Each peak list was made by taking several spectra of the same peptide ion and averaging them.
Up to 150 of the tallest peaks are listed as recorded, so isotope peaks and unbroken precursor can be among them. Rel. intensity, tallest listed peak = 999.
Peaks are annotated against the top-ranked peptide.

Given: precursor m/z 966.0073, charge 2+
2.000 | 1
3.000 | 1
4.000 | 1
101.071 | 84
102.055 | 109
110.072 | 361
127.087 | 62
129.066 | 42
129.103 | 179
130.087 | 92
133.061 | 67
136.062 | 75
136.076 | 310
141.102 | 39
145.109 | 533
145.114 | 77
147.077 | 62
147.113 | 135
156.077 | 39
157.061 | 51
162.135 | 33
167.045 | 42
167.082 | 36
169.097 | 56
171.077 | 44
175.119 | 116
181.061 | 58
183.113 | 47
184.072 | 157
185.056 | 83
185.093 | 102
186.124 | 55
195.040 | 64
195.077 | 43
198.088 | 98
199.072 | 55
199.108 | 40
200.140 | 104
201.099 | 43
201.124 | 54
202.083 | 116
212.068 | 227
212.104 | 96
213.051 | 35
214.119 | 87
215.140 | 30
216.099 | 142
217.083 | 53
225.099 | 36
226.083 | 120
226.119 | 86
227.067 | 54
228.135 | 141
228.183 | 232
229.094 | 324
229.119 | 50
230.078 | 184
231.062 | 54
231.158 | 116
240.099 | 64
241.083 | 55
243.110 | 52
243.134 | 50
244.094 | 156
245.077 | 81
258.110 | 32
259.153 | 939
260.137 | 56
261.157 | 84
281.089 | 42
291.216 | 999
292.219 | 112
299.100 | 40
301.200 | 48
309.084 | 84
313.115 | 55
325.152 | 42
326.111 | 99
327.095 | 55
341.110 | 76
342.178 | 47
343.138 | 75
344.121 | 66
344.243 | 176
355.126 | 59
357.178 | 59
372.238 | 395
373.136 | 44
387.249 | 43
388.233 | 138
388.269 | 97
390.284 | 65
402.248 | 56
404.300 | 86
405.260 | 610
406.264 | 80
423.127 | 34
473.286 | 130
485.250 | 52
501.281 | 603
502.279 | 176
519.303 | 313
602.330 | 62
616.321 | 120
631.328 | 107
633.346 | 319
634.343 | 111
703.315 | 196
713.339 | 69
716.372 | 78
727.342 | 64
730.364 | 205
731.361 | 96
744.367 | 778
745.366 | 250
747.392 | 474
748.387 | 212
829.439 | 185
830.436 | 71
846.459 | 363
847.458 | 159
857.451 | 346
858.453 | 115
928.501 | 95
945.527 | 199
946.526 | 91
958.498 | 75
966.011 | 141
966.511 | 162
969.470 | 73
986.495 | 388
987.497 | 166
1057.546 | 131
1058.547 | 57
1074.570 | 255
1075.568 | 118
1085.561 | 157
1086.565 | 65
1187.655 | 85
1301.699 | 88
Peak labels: 291.216: y1 +K(+144.10), 405.260: y2 +N, 519.303: y3 +N, 633.346: y4 +N, 747.392: y5 +N, 846.459: y6 +V, 945.527: y7 +V, 1074.570: y8 +E, 1187.655: y9 +I, 1301.699: y10 +N, 259.153: b1 +(+144.10)-N, 372.238: b2 +I, 501.281: b3 +E, 744.367: b5 +EN, 857.451: b6 +I, 986.495: b7 +E, 1085.561: b8 +V, 387.249: y2-H2O, 388.233: y2-NH3, 616.321: y4-NH3, 730.364: y5-NH3, 829.439: y6-NH3, 928.501: y7-NH3, 1057.546: y8-NH3, 727.342: b5-NH3, 969.470: b7-NH3, 231.158: a1, 344.243: a2, 473.286: a3, 716.372: a5, 958.498: a7, 966.011: p^2, 186.124: internal VN-CO, 200.140: internal NI-CO, 201.099: internal NN-CO, 201.124: internal EV-CO, 214.119: internal VN, 215.140: internal IE-CO, 216.099: internal EN-CO, 226.083: internal EN-H2O, 228.135: internal NI, 229.094: internal NN, 229.119: internal EV, 243.134: internal IE, 244.094: internal EN, 343.138: internal NNN, 355.126: internal EEN-H2O, 357.178: internal ENI, 373.136: internal EEN, 102.055: immonium E, 145.109: whole tag, 292.219: y1 13C, 406.264: y2 13C, 502.279: b3 13C, 634.343: y4 13C, 731.361: y5-NH3 13C, 745.366: b5 13C, 748.387: y5 13C, 830.436: y6-NH3 13C, 847.458: y6 13C, 858.453: b6 13C, 946.526: y7 13C, 966.511: p^2 13C, 987.497: b7 13C, 1058.547: y8-NH3 13C, 1075.568: y8 13C, 1086.565: b8 13C
Best candidate: (+144.10)-NIEENIEVVNNNNK(+144.10)
P(correct): 99%
PTMs: an iTRAQ 4-plex tag on the N-terminus and an iTRAQ 4-plex tag on K14
Theoretical neutral mass: 1930.0000 Da
Intensity explained: 70%
Residues whose order the peaks leave open: none

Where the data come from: The biological source of the sample is Plasmodium falciparum. Fragmentation used: HCD.